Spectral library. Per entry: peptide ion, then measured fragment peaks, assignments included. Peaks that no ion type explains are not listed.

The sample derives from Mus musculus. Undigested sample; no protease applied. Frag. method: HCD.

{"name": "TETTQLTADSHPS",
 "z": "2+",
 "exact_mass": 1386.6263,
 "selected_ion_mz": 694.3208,
 "peak_mz": [101.071, 102.055, 110.072, 185.092, 203.103, 213.087, 225.098, 230.114, 231.098, 313.151, 314.135, 331.161, 332.145, 340.162, 415.183, 427.194, 542.221, 543.242, 613.258, 685.315, 714.306, 827.389, 937.439, 938.421, 955.448, 1056.496, 1157.545],
 "h": [17, 10, 21, 21, 100, 8, 11, 12, 77, 10, 12, 9, 17, 10, 17, 16, 12, 9, 22, 7, 59, 43, 8, 12, 24, 19, 25],
 "ion": ["imm Q", "imm E", "imm H", "y(2)-H2O", "y(2)", "b(2)-H2O", "int SH", "int TQ", "b(2)", "int TTQ-H2O", "b(3)-H2O", "int TTQ", "b(3)", "y(3)", "b(4)-H2O", "y(4)", "y(5)", "b(5)-H2O", "y(6)", "prec-H2O²⁺", "y(7)", "y(8)", "y(9)-H2O", "y(9)-NH3", "y(9)", "y(10)", "y(11)"]}
Probability correct: 0.99

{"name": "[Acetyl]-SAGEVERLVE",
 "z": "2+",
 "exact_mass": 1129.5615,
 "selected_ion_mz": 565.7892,
 "peak_mz": [102.056, 129.066, 130.050, 148.061, 159.077, 183.077, 187.072, 201.087, 229.119, 230.114, 240.098, 247.129, 258.109, 369.141, 377.180, 385.220, 386.186, 387.151, 498.304, 516.315, 627.347, 645.358, 744.426, 771.364, 856.453, 873.469, 884.448, 930.490, 955.522, 983.517],
 "h": [11, 17, 47, 88, 8, 84, 40, 33, 8, 7, 8, 29, 100, 9, 10, 11, 25, 28, 7, 18, 7, 52, 82, 60, 25, 19, 62, 37, 19, 24],
 "ion": ["a(1)", "int AG", "b(1)", "y(1)", "int GE-CO", "b(2)-H2O", "int GE", "b(2)", "y(2)-H2O", "a(3)", "b(3)-H2O", "y(2)", "b(3)", "b(4)-H2O", "b(7)-H2O²⁺", "int VER", "b(7)²⁺", "b(4)", "y(4)-H2O", "y(4)", "y(5)-H2O", "y(5)", "y(6)", "b(7)", "a(8)", "y(7)", "b(8)", "y(8)", "a(9)", "b(9)"]}
Probability correct: 0.99

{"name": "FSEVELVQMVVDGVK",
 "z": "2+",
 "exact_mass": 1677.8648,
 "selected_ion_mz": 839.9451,
 "peak_mz": [101.072, 102.056, 104.053, 120.081, 129.103, 130.087, 147.113, 185.165, 199.072, 201.124, 207.113, 213.160, 215.139, 217.082, 217.098, 228.135, 229.119, 235.108, 243.134, 260.107, 303.203, 316.151, 342.203, 346.140, 364.151, 418.230, 435.224, 445.193, 463.219, 517.299, 592.262, 616.367, 705.346, 747.408, 858.439, 875.466, 974.535, 1087.620, 1216.663, 1315.732],
 "h": [12, 26, 9, 93, 100, 8, 12, 7, 11, 18, 15, 5, 13, 15, 26, 7, 19, 20, 16, 6, 17, 12, 7, 40, 27, 14, 9, 7, 10, 14, 6, 9, 7, 14, 8, 29, 35, 25, 30, 9],
 "ion": ["imm Q", "imm E", "imm M", "imm F", "y(1)-H2O", "y(1)-NH3", "y(1)", "int LV-CO", "int SE-H2O", "int EV-CO", "a(2)", "int LV", "int EL-CO", "int SE", "b(2)-H2O", "int VQ", "int EV", "b(2)", "int EL", "int QM", "y(3)", "int SEV", "int VEL", "b(3)-H2O", "b(3)", "y(4)", "a(4)", "int SEVE", "b(4)", "y(5)", "b(5)", "y(6)", "b(6)", "y(7)", "y(8)-NH3", "y(8)", "y(9)", "y(10)", "y(11)", "y(12)"]}
Probability correct: 0.99